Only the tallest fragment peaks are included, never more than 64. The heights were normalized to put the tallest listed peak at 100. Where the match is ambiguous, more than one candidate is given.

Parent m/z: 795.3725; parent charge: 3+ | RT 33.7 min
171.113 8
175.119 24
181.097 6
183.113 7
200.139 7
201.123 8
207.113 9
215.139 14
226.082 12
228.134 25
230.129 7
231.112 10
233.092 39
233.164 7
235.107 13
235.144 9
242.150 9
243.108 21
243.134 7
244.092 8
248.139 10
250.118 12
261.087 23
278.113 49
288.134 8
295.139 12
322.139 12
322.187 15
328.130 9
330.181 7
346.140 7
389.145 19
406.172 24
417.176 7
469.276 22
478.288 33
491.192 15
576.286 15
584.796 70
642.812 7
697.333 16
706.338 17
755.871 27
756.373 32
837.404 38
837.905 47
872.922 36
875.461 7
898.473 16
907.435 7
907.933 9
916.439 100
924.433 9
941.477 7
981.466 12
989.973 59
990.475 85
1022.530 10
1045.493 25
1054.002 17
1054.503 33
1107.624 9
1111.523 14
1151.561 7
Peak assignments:
175.119  y1
322.187  y2
478.288  y3
584.796  y9++
706.338  y11++
755.871  y12++
837.404  y13++
872.922  y14++
916.439  y15++
989.973  y16++
1054.002  y17++
278.113  b2
406.172  b3
576.286  y4-NH3
924.433  y7-NH3
1151.561  y9-NH3
697.333  y11-H2O++
907.435  y15-H2O++
907.933  y15-NH3++
981.466  y16-NH3++
1045.493  y17-NH3++
261.087  b2-NH3
389.145  b3-NH3
250.118  a2
200.139  internal-VQ-CO
207.113  internal-FS-CO
228.134  internal-VQ
235.107  internal-FS
243.108  internal-NQ
244.092  internal-QD
322.139  internal-SAY
756.373  y12++ iso1
837.905  y13++ iso1
990.475  y16++ iso1
1054.503  y17++ iso1
Likeliest peptide: YNQFSAYVQDQVNFSDRFR (confidence 0.99)
Modified residues: none
Monoisotopic mass: 2383.0982 Da
Bonds covered: 11 of 18
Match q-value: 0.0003
Order not shown by the fragments: Y1-N2, Q9-D10, Q11-D16

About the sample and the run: The protease here was trypsin. MS2 spectra: HCD, acquired on Q Exactive.